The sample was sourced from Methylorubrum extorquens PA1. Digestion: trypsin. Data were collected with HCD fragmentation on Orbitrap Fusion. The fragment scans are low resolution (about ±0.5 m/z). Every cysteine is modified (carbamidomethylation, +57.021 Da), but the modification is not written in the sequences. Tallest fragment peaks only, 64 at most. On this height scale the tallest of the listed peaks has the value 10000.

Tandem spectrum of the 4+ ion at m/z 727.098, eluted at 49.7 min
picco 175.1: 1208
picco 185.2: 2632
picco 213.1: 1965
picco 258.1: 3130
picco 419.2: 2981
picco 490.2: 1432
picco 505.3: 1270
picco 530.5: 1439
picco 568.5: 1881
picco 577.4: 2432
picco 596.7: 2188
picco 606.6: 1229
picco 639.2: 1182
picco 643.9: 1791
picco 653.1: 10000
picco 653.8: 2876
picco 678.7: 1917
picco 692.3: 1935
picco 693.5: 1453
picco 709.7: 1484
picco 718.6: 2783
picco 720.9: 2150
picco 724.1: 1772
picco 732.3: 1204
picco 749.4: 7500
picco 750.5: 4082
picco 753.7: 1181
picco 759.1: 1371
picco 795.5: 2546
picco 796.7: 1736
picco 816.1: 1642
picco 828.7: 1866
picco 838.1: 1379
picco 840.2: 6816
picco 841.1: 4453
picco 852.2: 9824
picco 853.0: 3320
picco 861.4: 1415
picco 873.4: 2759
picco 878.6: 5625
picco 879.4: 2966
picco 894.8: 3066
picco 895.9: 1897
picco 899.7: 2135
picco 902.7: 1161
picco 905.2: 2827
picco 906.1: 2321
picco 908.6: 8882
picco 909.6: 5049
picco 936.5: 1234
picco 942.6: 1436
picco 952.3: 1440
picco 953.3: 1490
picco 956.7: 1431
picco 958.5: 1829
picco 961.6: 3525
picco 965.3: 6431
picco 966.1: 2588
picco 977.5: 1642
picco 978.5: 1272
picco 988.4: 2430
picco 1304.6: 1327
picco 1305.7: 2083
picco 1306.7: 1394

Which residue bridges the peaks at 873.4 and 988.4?
Gap: 115.0 | Match: aspartate (D) | Residue mass: 115.0

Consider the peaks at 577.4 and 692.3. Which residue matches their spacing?
The gap amounts to 114.9; the matching residue is aspartate (D) at residue mass 115.0.

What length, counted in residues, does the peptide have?
A total of 27 residues.

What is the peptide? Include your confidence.
LADCQERDPSKCELLLVEGDSAGGSAK (near certain)

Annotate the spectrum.
852.2 b14++; 908.6 b15++; 749.4 y9; 965.3 b16++; 878.6 y10; 750.5 y9 isotope; 419.2 y5; 879.4 y10 isotope; 873.4 b7; 185.2 b2; 795.5 b13++; 577.4 y7; 988.4 b8; 899.7 b15-H2O++; 692.3 y8; 678.7 y20+++; 816.1 y23+++; 977.5 y11; 490.2 y6; 861.4 y10-NH3; 978.5 y11 isotope; 732.3 y9-NH3

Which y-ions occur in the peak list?
y5, y6, y7, y8, y9, y10, y11, y20 and y23.

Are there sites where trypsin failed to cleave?
Yes; the enzyme missed 2, after R7 and K11.

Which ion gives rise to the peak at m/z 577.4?
That peak, m/z 577.4, is y7: the last 7 residues (SAGGSAK), charge 1+.